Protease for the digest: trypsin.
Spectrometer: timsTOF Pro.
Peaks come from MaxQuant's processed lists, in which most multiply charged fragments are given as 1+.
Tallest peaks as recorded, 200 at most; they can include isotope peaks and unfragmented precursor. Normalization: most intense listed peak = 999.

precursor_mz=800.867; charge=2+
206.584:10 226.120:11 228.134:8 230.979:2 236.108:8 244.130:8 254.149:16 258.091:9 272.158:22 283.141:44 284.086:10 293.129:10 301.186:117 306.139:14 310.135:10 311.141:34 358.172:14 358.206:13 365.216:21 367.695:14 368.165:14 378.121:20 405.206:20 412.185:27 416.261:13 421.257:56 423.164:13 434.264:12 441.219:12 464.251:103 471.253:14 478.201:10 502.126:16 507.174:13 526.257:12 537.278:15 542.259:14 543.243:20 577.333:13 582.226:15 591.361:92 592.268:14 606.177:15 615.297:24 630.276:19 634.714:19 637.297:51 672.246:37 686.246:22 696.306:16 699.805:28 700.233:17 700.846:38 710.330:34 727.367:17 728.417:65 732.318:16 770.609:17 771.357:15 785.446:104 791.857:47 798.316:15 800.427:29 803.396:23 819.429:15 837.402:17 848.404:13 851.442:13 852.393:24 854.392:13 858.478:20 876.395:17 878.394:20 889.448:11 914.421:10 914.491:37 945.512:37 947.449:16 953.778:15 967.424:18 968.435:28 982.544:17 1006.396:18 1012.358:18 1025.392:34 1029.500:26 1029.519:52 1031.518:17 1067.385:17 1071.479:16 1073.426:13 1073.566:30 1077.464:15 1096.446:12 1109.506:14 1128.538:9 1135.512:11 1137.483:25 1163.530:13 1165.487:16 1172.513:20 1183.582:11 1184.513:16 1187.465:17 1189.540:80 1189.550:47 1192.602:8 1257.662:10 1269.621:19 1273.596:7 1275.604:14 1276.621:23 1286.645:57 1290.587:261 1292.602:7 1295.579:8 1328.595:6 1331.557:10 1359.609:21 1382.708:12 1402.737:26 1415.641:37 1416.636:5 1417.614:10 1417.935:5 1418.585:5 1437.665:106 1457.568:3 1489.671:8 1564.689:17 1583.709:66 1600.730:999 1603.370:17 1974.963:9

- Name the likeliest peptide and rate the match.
  YFTC(cam)DEGHGIFVR - near certain, 99%

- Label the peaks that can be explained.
  421.257 y3, 591.361 y5, 728.417 y6, 785.446 y7, 914.491 y8, 1029.519 y9, 1189.540 y10, 1290.587 y11, 1437.665 y12, 311.141 b2, 412.185 b3, 1067.385 b9, 1172.513 y10-NH3, 637.297 y11-NH3 2+, 710.330 y12-H2O 2+, 293.129 b2-H2O, 283.141 a2, 791.857 prec-H2O 2+, 1600.730 prec

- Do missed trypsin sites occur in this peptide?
  Zero.

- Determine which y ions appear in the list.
  y3, y5, y6, y7, y8, y9, y10, y11 and y12.

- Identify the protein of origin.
  Dynactin subunit 1 (DCTN1, Q14203), residues 78 to 90.

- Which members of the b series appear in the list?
  b2, b3 and b9.